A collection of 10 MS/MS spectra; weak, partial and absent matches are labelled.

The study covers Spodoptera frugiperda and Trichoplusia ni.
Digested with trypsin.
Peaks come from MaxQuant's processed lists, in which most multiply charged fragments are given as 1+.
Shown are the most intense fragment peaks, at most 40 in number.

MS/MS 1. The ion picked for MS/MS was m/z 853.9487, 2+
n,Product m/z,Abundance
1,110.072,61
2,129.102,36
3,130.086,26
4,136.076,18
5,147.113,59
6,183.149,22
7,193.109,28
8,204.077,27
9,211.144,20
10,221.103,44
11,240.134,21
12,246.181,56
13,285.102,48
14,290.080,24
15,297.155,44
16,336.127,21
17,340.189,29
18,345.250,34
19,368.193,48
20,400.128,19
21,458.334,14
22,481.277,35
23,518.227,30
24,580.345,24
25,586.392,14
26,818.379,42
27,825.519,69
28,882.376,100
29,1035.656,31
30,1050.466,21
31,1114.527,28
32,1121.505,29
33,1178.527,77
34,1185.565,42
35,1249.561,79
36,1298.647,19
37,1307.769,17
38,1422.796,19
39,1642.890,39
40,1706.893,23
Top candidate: HM[Oxidation]N[Deamidated]GQSPIPAAGAIVVK
Confidence: 98%
Bonds covered: 11 of 16
Ions assigned: 147.113 = y1 | 246.181 = y2 | 345.250 = y3 | 458.334 = y4 | 586.392 = y6 | 825.519 = y9 | 1035.656 = y11 | 1307.769 = y14 | 1422.796 = y15 | 285.102 = b2 | 400.128 = b3 | 882.376 = b8 | 1050.466 = b10 | 1121.505 = b11 | 1178.527 = b12 | 1249.561 = b13 | 129.102 = y1-18 | 130.086 = y1-17 | 221.103 = b2-64 | 818.379 = b8-64 | 1114.527 = b12-64 | 1185.565 = b13-64 | 1298.647 = b14-64 | 1706.893 = precursor | 183.149 = internal-PI-28 | 211.144 = internal-PI | 240.134 = internal-PAA | 297.155 = internal-PAAG | 368.193 = internal-PAAGA | 481.277 = internal-PAAGAI | 110.072 = Imm-H

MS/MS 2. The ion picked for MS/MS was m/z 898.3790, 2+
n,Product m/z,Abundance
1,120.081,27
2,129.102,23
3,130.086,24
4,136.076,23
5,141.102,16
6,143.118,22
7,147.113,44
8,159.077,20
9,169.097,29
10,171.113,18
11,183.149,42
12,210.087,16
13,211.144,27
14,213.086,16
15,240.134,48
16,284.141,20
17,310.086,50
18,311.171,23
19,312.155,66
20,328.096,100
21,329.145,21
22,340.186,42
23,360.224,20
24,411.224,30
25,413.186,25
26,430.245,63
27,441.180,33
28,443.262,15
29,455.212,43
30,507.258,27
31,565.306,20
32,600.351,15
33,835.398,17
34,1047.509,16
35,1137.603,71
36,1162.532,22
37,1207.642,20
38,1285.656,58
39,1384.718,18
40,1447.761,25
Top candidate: C[Pyro-carbamidomethyl]SPLEDFEDNVM[Oxidation]NVK
Confidence: 40%
Ions assigned: 147.113 = y1 | 360.224 = y3 | 507.258 = y4 | 835.398 = y7 | 328.096 = b3 | 441.180 = b4 | 129.102 = y1-18 | 130.086 = y1-17 | 443.262 = y4-64 | 1047.509 = y9-64 | 1162.532 = y10-64 | 310.086 = b3-18 | 413.186 = a4 | 329.145 = internal-DNV | 340.186 = internal-PLE | 455.212 = internal-PLED | 120.081 = Imm-F

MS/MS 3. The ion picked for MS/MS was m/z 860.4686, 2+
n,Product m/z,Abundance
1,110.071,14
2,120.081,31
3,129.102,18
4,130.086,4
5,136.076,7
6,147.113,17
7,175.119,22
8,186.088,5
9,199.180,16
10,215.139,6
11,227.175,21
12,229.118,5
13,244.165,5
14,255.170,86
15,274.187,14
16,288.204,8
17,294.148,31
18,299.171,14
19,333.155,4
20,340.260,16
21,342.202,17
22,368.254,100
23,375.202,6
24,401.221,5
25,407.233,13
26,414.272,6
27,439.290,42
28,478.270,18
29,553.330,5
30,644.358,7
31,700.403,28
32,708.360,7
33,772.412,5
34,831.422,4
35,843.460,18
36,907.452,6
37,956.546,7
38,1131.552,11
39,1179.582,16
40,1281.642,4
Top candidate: [Formyl]-ILLANFLAQTEALM[Oxidation]K
Confidence: 90%
Bonds covered: 11 of 14
Ions assigned: 147.113 = y1 | 294.148 = y2 | 407.233 = y3 | 478.270 = y4 | 708.360 = y6 | 907.452 = y8 | 1281.642 = y11 | 255.170 = b2 | 368.254 = b3 | 439.290 = b4 | 553.330 = b5 | 700.403 = b6 | 129.102 = y1-18 | 130.086 = y1-17 | 414.272 = y4-64 | 644.358 = y6-64 | 843.460 = y8-64 | 956.546 = y9-64 | 227.175 = a2 | 340.260 = a3 | 186.088 = internal-AN | 299.171 = internal-LAN | 333.155 = internal-ANF | 375.202 = internal-NFL | 120.081 = Imm-F

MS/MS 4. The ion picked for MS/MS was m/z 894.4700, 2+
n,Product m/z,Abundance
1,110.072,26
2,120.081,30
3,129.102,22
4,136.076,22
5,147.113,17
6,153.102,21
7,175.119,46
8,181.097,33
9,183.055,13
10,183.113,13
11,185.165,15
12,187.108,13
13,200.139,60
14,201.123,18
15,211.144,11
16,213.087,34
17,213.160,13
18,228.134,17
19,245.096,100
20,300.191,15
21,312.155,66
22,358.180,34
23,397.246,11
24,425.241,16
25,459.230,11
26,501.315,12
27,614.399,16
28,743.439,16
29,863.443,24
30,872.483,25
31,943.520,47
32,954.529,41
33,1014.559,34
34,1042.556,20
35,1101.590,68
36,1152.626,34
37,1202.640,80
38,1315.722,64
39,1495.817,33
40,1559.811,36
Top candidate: NIPM[Oxidation]LTSAAEEINIVR as its M+1 isotope
Confidence: 90%
Close rivals: NIP[Oxidation]MLTSAAEEINIVR as its M+1 isotope, probability 5%
Bonds covered: 11 of 15 | Source protein: Integrator complex subunit 5 isoform X1 (LOC118262053, A0A9R0CTY4) | Location: 333-348 | Taxon: Spodoptera frugiperda
Ions assigned (first sequence): 175.119 = y1 | 501.315 = y4 | 614.399 = y5 | 743.439 = y6 | 872.483 = y7 | 943.520 = y8 | 1014.559 = y9 | 1101.590 = y10 | 1202.640 = y11 | 1315.722 = y12 | 1559.811 = y14 | 228.134 = b2 | 1495.817 = y14-64 | 200.139 = a2 | 185.165 = internal-IV-28 | 211.144 = internal-IP | 213.160 = internal-IV | 245.096 = internal-PM[Oxidation] | 358.180 = internal-IPM[Oxidation] | 459.230 = internal-PM[Oxidation]LT

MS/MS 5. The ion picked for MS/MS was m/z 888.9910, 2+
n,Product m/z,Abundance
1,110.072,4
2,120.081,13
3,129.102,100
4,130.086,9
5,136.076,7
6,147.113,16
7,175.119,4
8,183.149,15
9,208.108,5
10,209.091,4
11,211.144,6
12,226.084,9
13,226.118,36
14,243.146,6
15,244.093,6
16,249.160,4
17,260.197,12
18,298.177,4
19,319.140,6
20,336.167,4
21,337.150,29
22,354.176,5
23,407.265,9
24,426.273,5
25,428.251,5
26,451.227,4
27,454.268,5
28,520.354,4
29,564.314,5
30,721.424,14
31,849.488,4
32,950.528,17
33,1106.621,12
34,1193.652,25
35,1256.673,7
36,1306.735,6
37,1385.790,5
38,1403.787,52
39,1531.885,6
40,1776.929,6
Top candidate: ENKPISGVTQGGSLFLK as its M+2 isotope
Confidence: 99%
Bonds covered: 12 of 16 | Source protein: Myotubularin-related protein 9 (LOC118262205, A0A2H1W818) | Location: 62-78 | Taxon: Spodoptera frugiperda
Ions assigned: 147.113 = y1 | 260.197 = y2 | 407.265 = y3 | 520.354 = y4 | 721.424 = y7 | 849.488 = y8 | 950.528 = y9 | 1106.621 = y11 | 1193.652 = y12 | 1306.735 = y13 | 1403.787 = y14 | 1531.885 = y15 | 244.093 = b2 | 129.102 = y1-18 | 130.086 = y1-17 | 1385.790 = y14-18 | 226.084 = b2-18 | 354.176 = b3-18 | 451.227 = b4-18 | 564.314 = b5-18 | 183.149 = internal-PI-28 | 211.144 = internal-PI | 243.146 = internal-NK | 298.177 = internal-PIS | 426.273 = internal-KPIS | 454.268 = internal-PISGV | 120.081 = Imm-F

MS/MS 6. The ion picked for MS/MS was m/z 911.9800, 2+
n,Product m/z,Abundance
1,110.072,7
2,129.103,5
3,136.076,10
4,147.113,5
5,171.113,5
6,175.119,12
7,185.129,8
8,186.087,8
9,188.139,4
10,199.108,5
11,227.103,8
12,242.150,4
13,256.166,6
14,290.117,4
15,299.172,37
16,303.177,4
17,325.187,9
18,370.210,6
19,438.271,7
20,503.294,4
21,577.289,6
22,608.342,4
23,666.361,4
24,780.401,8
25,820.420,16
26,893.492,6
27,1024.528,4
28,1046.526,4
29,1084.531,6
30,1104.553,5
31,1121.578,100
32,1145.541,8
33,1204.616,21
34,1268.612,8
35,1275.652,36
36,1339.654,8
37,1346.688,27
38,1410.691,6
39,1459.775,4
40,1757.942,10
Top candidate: LGQLAAM[Oxidation]PMLNYTVQR as its M+1 isotope
Confidence: 90%
Bonds covered: 13 of 15
Ions assigned: 175.119 = y1 | 303.177 = y2 | 503.294 = y4 | 666.361 = y5 | 780.401 = y6 | 893.492 = y7 | 1024.528 = y8 | 1121.578 = y9 | 1268.612 = y10 | 1339.654 = y11 | 1410.691 = y12 | 171.113 = b2 | 299.172 = b3 | 1104.553 = y9-17 | 1204.616 = y10-64 | 1275.652 = y11-64 | 1346.688 = y12-64 | 1459.775 = y13-64 | 185.129 = internal-LA | 186.087 = internal-GQ | 242.150 = internal-QL | 256.166 = internal-LAA | 290.117 = internal-AAM[Oxidation] | 370.210 = internal-GQLA | 136.076 = Imm-Y

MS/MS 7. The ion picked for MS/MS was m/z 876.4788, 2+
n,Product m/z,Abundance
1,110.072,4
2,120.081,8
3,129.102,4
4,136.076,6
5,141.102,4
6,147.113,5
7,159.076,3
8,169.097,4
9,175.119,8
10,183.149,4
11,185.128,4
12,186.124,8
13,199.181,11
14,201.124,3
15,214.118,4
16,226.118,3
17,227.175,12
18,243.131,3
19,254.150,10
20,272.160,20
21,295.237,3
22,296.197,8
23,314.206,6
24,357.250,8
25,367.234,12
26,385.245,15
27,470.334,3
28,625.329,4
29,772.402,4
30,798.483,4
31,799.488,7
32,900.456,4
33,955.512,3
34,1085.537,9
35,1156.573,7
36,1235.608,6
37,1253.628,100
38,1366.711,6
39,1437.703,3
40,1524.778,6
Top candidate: ILSALPAGQQFSSLYR as its M+1 isotope
Confidence: 99%
Bonds covered: 10 of 15 | Source protein: Uncharacterized protein LOC118279006 (LOC118279006, A0A9R0F3W3) | Location: 1292-1307 | Taxon: Spodoptera frugiperda
Ions assigned: 175.119 = y1 | 625.329 = y5 | 772.402 = y6 | 900.456 = y7 | 1085.537 = y9 | 1156.573 = y10 | 1253.628 = y11 | 1366.711 = y12 | 1524.778 = y14 | 227.175 = b2 | 314.206 = b3 | 385.245 = b4 | 1235.608 = y11-18 | 296.197 = b3-18 | 367.234 = b4-18 | 199.181 = a2 | 357.250 = a4 | 141.102 = internal-PA-28 | 159.076 = internal-SA | 169.097 = internal-PA | 185.128 = internal-AL | 201.124 = internal-LS | 226.118 = internal-PAG | 254.150 = internal-LSA-18 | 272.160 = internal-LSA | 120.081 = Imm-F | 136.076 = Imm-Y

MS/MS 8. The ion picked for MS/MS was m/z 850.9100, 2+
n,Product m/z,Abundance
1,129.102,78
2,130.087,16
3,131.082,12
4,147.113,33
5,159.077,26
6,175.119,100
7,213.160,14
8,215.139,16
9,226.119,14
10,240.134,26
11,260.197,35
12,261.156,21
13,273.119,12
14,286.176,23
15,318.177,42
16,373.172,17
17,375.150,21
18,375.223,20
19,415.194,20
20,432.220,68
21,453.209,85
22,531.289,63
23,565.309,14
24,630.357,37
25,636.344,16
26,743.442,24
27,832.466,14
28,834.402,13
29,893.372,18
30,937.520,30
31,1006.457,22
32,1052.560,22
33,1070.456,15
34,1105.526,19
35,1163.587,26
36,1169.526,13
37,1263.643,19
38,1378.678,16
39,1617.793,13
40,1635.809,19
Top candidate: GTVDM[Oxidation]QDGHLVVNGNK as its M+1 isotope
Confidence: 99%
Bonds covered: 10 of 15 | Source protein: Glyceraldehyde-3-phosphate dehydrogenase (GAPDH, M4Q0P2) | Location: 55-70 | Taxon: Spodoptera frugiperda
Ions assigned: 147.113 = y1 | 261.156 = y2 | 318.177 = y3 | 432.220 = y4 | 531.289 = y5 | 630.357 = y6 | 743.442 = y7 | 937.520 = y9 | 159.077 = b2 | 373.172 = b4 | 1070.456 = b10 | 1169.526 = b11 | 129.102 = y1-18 | 130.087 = y1-17 | 415.194 = y4-17 | 1163.587 = y11-17 | 1263.643 = y12-64 | 1378.678 = y13-64 | 240.134 = b3-18 | 893.372 = b9-64 | 1006.457 = b10-64 | 1105.526 = b11-64 | 131.082 = a2 | 213.160 = internal-LV

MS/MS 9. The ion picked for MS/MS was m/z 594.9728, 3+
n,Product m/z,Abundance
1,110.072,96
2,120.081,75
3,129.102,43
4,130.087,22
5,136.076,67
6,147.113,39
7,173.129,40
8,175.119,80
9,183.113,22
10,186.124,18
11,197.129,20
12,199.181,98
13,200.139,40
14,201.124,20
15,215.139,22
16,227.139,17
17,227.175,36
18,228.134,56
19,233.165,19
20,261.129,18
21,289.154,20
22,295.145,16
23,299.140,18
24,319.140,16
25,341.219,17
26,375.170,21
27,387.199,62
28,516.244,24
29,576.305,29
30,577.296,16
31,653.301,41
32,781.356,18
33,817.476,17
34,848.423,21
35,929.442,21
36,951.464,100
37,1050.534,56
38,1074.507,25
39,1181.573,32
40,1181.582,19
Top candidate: LLNLM[Oxidation]MVGLQHEPDR as its M+1 isotope
Confidence: 80%
Close rivals: LINLM[Oxidation]MVGLQHEPDR as its M+1 isotope, probability 10%; LLNLMM[Oxidation]VGLQHEPDR as its M+1 isotope, probability 5%
Ions assigned (first sequence): 175.119 = y1 | 387.199 = y3 | 516.244 = y4 | 653.301 = y5 | 781.356 = y6 | 951.464 = y8 | 1050.534 = y9 | 1181.573 = y10 | 227.175 = b2 | 341.219 = b3 | 199.181 = a2 | 200.139 = internal-LN-28 | 228.134 = internal-LN | 261.129 = internal-LM[Oxidation] | 375.170 = internal-NLM[Oxidation] | 110.072 = Imm-H

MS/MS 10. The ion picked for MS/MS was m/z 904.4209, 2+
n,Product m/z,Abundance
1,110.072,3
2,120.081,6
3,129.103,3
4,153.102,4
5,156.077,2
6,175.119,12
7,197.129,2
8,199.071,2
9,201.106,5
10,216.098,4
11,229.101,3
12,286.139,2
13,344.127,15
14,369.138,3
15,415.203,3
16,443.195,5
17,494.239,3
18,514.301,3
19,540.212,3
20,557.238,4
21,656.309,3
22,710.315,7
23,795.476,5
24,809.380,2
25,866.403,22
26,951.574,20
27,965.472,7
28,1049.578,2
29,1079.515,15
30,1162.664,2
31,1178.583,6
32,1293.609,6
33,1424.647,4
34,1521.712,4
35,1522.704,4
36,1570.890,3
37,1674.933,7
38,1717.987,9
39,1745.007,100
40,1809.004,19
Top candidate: ADVPMDVNVGVSETSMR as its M+1 isotope
Confidence: 99%
Bonds covered: 11 of 16
Ions assigned: 175.119 = y1 | 494.239 = y4 | 710.315 = y6 | 809.380 = y7 | 866.403 = y8 | 965.472 = y9 | 1079.515 = y10 | 1178.583 = y11 | 1293.609 = y12 | 1424.647 = y13 | 1521.712 = y14 | 286.139 = b3 | 344.127 = internal-PMD | 443.195 = internal-DVPM | 557.238 = internal-PMDVN | 656.309 = internal-PMDVNV | 1522.704 = y14 isotope